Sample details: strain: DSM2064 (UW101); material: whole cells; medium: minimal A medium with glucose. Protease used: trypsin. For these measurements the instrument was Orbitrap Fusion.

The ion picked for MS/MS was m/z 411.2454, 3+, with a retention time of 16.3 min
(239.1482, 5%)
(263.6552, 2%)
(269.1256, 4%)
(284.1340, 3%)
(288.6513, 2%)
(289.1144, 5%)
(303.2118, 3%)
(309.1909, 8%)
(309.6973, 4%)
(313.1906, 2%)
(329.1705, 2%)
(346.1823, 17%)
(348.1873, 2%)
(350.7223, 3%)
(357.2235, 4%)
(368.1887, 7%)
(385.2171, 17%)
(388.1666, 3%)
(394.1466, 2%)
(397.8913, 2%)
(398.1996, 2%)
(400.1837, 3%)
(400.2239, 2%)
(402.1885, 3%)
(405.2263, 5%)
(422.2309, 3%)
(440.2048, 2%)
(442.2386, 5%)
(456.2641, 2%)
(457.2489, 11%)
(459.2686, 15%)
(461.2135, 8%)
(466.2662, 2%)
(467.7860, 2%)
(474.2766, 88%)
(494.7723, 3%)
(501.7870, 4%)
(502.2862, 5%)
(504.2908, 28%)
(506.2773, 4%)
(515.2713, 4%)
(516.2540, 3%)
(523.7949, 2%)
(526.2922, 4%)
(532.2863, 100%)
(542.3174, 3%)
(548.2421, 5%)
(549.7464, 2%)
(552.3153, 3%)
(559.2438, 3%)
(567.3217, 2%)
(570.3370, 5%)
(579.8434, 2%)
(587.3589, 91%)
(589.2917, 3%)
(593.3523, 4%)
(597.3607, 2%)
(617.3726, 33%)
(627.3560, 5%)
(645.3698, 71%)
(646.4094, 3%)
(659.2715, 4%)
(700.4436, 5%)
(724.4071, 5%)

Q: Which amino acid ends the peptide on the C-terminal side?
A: K (lysine).

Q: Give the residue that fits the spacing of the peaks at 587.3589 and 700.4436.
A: The residue matching the gap of 113.0847 is leucine or isoleucine (L/I), residue mass 113.0841.

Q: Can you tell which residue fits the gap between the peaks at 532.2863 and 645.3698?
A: Difference 113.0835, in line with leucine or isoleucine (L/I) (residue mass 113.0841).

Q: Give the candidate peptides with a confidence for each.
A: VREFIIGNRK
Match probability: 0.99

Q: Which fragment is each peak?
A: 239.15 b2-17; 303.21 y2; 350.72 y6^2; 357.22 a3; 368.19 b3-17; 385.22 b3; 400.22 y3-17; 456.26 y4-18; 457.25 y4-17; 474.28 y4; 504.29 a4; 532.29 b4; 570.34 y5-17; 587.36 y5; 617.37 a5; 627.36 b5-18; 645.37 b5; 700.44 y6

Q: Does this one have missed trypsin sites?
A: n = 2; after R2 and R9.